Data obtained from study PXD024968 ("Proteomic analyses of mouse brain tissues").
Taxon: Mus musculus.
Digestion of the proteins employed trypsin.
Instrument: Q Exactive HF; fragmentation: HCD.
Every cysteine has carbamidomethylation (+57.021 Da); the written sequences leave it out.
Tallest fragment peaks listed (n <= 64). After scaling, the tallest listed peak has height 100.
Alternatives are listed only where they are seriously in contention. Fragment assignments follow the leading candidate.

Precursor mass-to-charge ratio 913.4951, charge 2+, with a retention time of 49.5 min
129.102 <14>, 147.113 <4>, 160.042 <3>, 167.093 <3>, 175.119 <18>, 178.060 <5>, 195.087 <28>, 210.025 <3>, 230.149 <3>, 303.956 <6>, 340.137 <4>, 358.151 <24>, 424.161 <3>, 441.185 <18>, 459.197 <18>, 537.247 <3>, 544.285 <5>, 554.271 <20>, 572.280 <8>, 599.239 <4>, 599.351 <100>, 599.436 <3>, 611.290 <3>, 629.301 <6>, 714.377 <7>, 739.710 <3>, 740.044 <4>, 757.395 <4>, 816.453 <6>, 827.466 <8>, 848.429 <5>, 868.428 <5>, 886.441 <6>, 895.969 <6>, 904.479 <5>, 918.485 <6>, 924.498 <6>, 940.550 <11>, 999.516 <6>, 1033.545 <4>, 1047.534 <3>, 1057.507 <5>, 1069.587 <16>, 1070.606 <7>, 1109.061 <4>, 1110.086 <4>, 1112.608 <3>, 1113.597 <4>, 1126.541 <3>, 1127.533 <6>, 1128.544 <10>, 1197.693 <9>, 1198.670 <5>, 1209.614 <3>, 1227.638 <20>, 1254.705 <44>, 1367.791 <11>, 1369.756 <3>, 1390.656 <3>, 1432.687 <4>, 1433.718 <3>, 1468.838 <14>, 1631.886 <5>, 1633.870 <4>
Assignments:
y1: 175.119
y5: 599.351
y6: 714.377
y7: 827.466
y8: 940.550
y9: 1069.587
y10: 1197.693
y11: 1254.705
y12: 1367.791
y13: 1468.838
y14: 1631.886
y14(2+): 816.453
b2: 195.087
b3: 358.151
b4: 459.197
b5: 572.280
b6: 629.301
b7: 757.395
b8: 886.441
b9: 999.516
b10: 1112.608
b11: 1227.638
b3-18: 340.137
b4-18: 441.185
b5-18: 554.271
b6-18: 611.290
b8-18: 868.428
b11-18: 1209.614
b15-18: 1633.870
a2: 167.093
a5: 544.285
parent-18(2+): 904.479
Shortlist:
1. GHYTIGKEIIDPVLDR [0.99]
Modified residues: none
Formula: C82H132N22O25
Theoretical neutral mass: 1824.9734 Da
Mass error: +1.2 ppm
Explained intensity: 75%
Backbone bonds with an ion: 11 of 15
Species: Mus musculus
Precursor neutral mass: 1824.976 Da
Order not shown by the fragments: G1-H2, P12-D15